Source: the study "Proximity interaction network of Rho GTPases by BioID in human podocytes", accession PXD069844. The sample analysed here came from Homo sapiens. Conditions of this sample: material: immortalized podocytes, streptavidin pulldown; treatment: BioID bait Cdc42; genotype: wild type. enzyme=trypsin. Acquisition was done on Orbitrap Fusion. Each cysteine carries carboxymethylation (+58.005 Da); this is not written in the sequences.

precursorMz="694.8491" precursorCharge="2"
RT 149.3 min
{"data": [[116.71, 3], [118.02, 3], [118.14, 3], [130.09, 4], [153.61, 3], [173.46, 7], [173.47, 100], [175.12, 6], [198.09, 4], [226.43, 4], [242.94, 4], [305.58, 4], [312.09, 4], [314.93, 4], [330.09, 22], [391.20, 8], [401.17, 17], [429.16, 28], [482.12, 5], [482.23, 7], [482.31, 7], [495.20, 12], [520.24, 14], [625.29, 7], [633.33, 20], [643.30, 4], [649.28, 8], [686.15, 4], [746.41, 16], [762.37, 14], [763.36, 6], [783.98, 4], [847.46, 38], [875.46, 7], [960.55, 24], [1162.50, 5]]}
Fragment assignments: y1 (175.12); b3-H2O (312.09); b3 (330.09); y3 (391.20); a4 (401.17); b4 (429.16); y4 (520.24); b6-H2O (625.29); y5 (633.33); b6 (643.30); y6 (746.41); y7 (847.46); y8 (960.55)
Top hit: [Formyl]-EGDVLTLLESER
ID confidence: 90%
Mods: formylation on the N-terminus
Molecular formula: C58H97N15O24
Matched intensity: 49%
Source protein: Small ribosomal subunit protein eS28 (RPS28, P62857)
Residues: 52-63
Residues the ladder does not order: E1-D3, S10-E11